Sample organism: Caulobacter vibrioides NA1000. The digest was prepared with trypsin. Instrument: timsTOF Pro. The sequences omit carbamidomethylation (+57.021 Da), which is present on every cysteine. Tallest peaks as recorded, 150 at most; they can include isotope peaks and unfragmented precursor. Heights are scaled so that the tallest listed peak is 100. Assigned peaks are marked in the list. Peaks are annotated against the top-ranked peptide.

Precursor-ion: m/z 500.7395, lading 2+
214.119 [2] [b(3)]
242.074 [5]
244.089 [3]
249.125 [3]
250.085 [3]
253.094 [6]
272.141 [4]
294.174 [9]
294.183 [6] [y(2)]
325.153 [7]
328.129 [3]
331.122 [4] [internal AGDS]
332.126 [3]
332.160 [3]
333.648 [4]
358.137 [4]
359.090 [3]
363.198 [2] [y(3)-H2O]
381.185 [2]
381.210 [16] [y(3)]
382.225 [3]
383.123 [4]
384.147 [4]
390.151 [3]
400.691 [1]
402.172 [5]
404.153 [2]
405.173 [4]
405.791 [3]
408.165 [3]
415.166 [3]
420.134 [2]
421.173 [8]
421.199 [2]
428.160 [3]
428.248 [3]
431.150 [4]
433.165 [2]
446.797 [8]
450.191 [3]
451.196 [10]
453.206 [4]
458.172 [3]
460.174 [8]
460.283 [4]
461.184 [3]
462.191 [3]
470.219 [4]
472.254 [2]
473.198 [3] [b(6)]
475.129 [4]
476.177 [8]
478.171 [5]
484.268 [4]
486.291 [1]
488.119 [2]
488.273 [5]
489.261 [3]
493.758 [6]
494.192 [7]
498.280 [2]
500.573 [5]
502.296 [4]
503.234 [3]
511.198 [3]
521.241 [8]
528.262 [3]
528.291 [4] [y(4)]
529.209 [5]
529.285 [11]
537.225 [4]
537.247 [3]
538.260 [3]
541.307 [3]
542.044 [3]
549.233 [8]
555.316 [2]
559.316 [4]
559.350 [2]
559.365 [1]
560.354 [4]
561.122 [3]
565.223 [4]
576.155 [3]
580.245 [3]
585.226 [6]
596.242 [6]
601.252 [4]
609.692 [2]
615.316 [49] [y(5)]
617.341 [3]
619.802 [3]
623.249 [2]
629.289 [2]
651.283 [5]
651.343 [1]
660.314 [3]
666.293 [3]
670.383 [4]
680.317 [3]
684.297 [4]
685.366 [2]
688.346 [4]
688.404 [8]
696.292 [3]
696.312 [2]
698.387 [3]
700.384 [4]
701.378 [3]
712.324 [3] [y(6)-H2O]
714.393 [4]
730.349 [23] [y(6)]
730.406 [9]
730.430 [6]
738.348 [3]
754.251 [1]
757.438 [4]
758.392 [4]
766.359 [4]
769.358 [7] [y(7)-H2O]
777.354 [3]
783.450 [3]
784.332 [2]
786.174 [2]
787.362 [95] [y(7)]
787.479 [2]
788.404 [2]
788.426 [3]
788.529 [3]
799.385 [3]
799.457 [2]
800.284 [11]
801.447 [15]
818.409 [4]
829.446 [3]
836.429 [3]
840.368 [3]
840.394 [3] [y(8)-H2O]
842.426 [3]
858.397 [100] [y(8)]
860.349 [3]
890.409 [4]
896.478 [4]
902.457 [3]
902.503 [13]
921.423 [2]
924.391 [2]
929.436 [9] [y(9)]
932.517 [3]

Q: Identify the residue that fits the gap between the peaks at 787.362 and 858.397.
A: Gap: 71.035 | Match: alanine (A) | Residue mass: 71.037

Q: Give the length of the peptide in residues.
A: Residues: 10.

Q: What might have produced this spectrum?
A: AAAGDSFSFK (prob. 0.99)

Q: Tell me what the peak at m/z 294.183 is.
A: mz=294.183; ion=y(2); description=the last 2 residues (FK), charge 1+

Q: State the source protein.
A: Conserved hypothetical cytosolic protein (CCNA_01045, A0A0H3C5C5), residues 39 to 48.

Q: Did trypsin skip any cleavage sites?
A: No missed cleavages.

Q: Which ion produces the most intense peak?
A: m/z 858.397 is labelled y(8), which refers to the last 8 residues (AGDSFSFK), charge 1+.